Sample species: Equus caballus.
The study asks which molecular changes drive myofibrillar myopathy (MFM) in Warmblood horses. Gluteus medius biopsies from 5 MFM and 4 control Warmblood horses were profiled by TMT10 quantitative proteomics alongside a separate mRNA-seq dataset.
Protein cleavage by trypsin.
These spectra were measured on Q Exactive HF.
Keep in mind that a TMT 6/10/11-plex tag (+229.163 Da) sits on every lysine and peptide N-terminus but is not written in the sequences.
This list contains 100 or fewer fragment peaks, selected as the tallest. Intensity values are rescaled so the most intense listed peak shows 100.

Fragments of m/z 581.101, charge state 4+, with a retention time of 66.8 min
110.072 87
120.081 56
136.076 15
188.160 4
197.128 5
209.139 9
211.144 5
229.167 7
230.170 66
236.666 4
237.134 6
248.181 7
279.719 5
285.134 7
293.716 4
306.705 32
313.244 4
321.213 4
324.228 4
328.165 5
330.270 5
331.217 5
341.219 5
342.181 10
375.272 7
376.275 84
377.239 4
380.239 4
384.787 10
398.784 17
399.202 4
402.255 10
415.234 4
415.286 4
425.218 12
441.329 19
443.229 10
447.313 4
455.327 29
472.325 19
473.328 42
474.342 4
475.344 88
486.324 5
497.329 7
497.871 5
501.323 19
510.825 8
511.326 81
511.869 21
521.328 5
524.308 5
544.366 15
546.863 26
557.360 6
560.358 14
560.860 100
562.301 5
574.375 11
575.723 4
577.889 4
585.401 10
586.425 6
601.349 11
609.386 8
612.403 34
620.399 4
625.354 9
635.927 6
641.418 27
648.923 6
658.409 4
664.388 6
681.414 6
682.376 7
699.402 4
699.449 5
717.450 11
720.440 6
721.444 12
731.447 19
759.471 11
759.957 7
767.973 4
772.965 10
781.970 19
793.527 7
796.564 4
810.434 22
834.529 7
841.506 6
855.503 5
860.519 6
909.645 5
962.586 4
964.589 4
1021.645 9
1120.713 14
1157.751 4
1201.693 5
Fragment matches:
m/z 110.07: immonium H
m/z 120.08: immonium F
m/z 136.08: immonium Y
m/z 197.13: internal VP
m/z 209.14: internal HV-CO
m/z 230.17: cleaved tag
m/z 237.13: internal HV
m/z 285.13: internal FH
m/z 306.71: y(3) 2+
m/z 331.22: b(1)
m/z 342.18: internal PPF
m/z 376.28: y(1)
m/z 380.24: y(4) 2+
m/z 402.26: b(2)
m/z 443.23: internal PPFT
m/z 473.33: a(3)
m/z 475.34: y(2)
m/z 501.32: b(3)
m/z 511.33: b(5) 2+
m/z 521.33: internal YK
m/z 560.86: b(6) 2+
m/z 601.35: y(8) 2+
m/z 609.39: b(7) 2+
m/z 612.40: y(3)
m/z 620.40: internal VYK
m/z 664.39: b(4)
m/z 717.45: internal YKVP
m/z 731.45: b(9) 2+
m/z 759.47: y(4)
m/z 772.97: b(10)-H2O 2+
m/z 781.97: b(10) 2+
m/z 855.50: b(11) 2+
m/z 860.52: y(5)
m/z 1021.65: b(5)
m/z 1120.71: b(6)
m/z 1201.69: y(8)
Interpretation: TAVYKVPPFTFHVK (99%)
Mods: only the fixed ones
Theoretical neutral mass: 2320.3916 Da
Bonds covered: 12 of 13
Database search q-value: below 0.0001
Organism: Equus caballus
Neutral mass: 2320.375 Da
Order not fixed by the main ion series: P8-F9
Likely also present: KPLIIFTPK (3+, m/z 582.06): y(3) 574.38, y(4) 721.44, y(5) 834.53, y(8) 1157.75